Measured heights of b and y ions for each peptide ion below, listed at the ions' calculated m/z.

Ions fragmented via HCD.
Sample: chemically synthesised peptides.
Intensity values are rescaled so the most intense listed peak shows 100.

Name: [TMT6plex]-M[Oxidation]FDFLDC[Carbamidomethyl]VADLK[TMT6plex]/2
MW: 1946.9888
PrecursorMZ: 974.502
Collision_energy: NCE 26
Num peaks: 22
376.276 30 y1
377.206 15 b1
489.360 100 y2
524.274 8 b2
604.387 12 y3
639.301 49 b3
675.424 18 y4
774.492 6 y5
786.369 9 b4
899.453 12 b5
934.523 59 y6
1014.480 44 b6
1049.550 17 y7
1162.634 11 y8
1174.511 4 b7
1273.579 8 b8
1309.702 56 y9
1344.617 5 b9
1424.729 9 y10
1459.644 38 b10
1571.798 11 y11
1572.728 12 b11

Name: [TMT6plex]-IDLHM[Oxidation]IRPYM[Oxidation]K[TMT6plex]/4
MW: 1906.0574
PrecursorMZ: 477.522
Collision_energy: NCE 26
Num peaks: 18
343.254 1 b1
354.716 20 b4++
376.276 5 y1
392.217 1 y4++
428.233 7 b5++
446.240 21 y8+++
458.281 100 b2
470.268 6 y5++
483.935 79 y9+++
484.775 1 b6++
523.311 2 y2
526.810 20 y6++
562.826 2 b7++
571.365 26 b3
600.328 44 y7++
668.857 3 y8++
708.424 2 b4
783.427 1 y4

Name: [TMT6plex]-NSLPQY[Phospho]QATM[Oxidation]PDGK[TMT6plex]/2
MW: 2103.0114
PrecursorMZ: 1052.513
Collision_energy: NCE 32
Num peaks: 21
344.213 16 b1
376.276 7 y1
431.245 37 b2
433.297 75 y2
544.329 100 b3
548.324 2 y3
641.382 1 b4
645.377 56 y4
769.441 8 b5
780.852 7 y11++
792.412 5 y5
893.460 5 y6
964.497 6 y7
1092.556 3 y8
1140.529 8 b7
1211.566 5 b8
1312.614 4 b9
1335.585 2 y9
1459.649 4 b10
1560.697 18 y11
1671.729 4 b12

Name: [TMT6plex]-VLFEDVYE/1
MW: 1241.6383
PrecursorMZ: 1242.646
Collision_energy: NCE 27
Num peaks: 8
329.239 16 b1
442.323 21 b2
589.391 20 b3
718.434 27 b4
833.461 100 b5
914.414 2 y7
932.529 84 b6
1095.592 52 b7

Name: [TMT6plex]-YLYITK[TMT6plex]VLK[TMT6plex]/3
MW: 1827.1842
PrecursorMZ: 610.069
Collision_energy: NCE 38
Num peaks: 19
376.276 84 y1
393.234 91 b1
473.347 25 y4++
489.360 54 y2
506.318 72 b2
523.871 54 y5++
580.413 44 y6++
588.428 52 y3
620.889 57 b6++
661.944 94 y7++
669.381 62 b3
670.423 48 b7++
718.486 100 y8++
726.965 33 b8++
782.465 29 b4
883.513 16 b5
945.686 12 y4
1046.734 15 y5
1159.818 6 y6

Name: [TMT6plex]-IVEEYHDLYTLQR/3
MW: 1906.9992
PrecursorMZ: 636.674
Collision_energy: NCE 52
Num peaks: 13
175.119 43 y1
303.178 8 y2
343.254 100 b1
416.262 5 y3
442.323 58 b2
517.309 8 y4
558.282 5 b7++
571.365 67 b3
680.373 5 y5
700.408 43 b4
793.457 8 y6
863.471 8 b5
908.484 2 y7

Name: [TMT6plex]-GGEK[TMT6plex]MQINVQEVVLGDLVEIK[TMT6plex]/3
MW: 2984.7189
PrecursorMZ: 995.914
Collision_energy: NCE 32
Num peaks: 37
376.276 37 y1
473.256 2 b3
481.281 4 b5++
489.360 21 y2
545.310 20 b6++
601.852 14 b7++
618.402 27 y3
658.873 48 b8++
708.408 35 b9++
717.471 17 y4
772.437 42 b10++
830.555 17 y5
836.958 100 b11++
886.492 68 b12++
936.027 41 b13++
945.582 11 y6
961.554 2 b5
992.569 12 b14++
1002.603 42 y7
1021.079 2 b15++
1078.593 14 b16++
1089.613 7 b6
1115.687 30 y8
1135.135 4 b17++
1184.669 2 b18++
1202.697 5 b7
1214.756 16 y9
1249.190 2 b19++
1305.733 1 b20++
1313.824 6 y10
1316.740 6 b8
1415.808 12 b9
1442.867 6 y11
1543.867 2 b10
1570.925 2 y12
1672.909 2 b11
1771.978 1 b12

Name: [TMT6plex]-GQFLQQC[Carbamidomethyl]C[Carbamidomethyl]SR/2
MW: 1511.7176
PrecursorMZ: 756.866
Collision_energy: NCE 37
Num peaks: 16
175.119 100 y1
262.151 4 y2
287.192 13 b1
415.250 23 b2
422.182 4 y3
562.319 32 b3
582.212 6 y4
675.403 33 b4
710.271 7 y5
803.461 26 b5
838.329 9 y6
931.520 13 b6
951.414 12 y7
1091.551 4 b7
1098.482 13 y8
1226.541 4 y9

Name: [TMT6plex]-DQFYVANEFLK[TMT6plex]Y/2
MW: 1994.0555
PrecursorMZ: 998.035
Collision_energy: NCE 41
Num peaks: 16
345.197 100 b1
473.256 87 b2
539.339 38 y2
620.324 96 b3
652.423 23 y3
783.387 95 b4
799.492 20 y4
882.456 59 b5
953.493 30 b6
1042.577 12 y6
1067.536 28 b7
1113.614 18 y7
1196.578 21 b8
1212.683 7 y8
1343.647 10 b9
1375.746 8 y9

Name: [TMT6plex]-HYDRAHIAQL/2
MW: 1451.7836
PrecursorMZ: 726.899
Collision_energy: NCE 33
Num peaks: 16
260.160 6 y2
367.229 36 b1
444.282 4 y4
505.262 77 b6++
530.292 8 b2
561.804 64 b7++
581.341 6 y5
597.323 81 b8++
645.319 44 b3
661.352 100 b9++
801.421 5 b4
808.479 43 y7
872.458 6 b5
923.506 6 y8
1009.517 9 b6
1086.569 31 y9

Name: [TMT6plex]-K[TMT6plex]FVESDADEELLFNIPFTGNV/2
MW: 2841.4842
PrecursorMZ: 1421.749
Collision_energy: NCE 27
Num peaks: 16
390.198 5 y4
587.428 2 b1
634.320 100 y6
747.404 9 y7
804.911 3 b10++
861.446 15 y8
917.996 15 b12++
962.608 3 b4
991.530 14 b13++
1008.515 3 y9
1048.551 34 b14++
1105.093 28 b15++
1164.667 4 b6
1277.678 2 b18++
1350.731 3 b8
1363.726 4 y12

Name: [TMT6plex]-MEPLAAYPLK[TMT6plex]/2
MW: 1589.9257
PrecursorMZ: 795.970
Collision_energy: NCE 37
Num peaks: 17
361.211 38 b1
376.276 40 y1
489.360 5 y2
490.253 70 b2
586.413 100 y3
587.306 11 b3
700.390 22 b4
749.476 28 y4
771.427 35 b5
820.513 15 y5
842.464 41 b6
891.550 12 y6
1004.634 2 y7
1005.528 22 b7
1101.687 19 y8
1215.665 2 b9
1230.729 3 y9

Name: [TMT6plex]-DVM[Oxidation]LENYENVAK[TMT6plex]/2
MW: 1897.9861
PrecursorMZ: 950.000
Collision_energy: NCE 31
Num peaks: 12
345.197 60 b1
376.276 100 y1
444.266 40 b2
447.313 60 y2
591.301 20 b3
660.424 40 y4
789.467 20 y5
833.428 20 b5
952.530 20 y6
1066.573 40 y7
1195.616 20 y8
1308.700 20 y9

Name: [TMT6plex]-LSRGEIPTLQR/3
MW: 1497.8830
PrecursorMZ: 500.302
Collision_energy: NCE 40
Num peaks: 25
175.119 85 y1
293.697 16 b3++
303.178 9 y2
307.685 15 y5++
322.208 4 b4++
343.254 14 b1
386.729 74 b5++
416.262 13 y3
430.286 11 b2
443.271 36 b6++
491.798 14 b7++
517.309 28 y4
535.309 2 y9++
542.322 43 b8++
578.825 5 y10++
598.864 9 b9++
614.362 100 y5
662.893 11 b10++
727.446 40 y6
772.451 10 b5
856.489 3 y7
885.536 6 b6
913.510 17 y8
1083.636 5 b8
1196.720 1 b9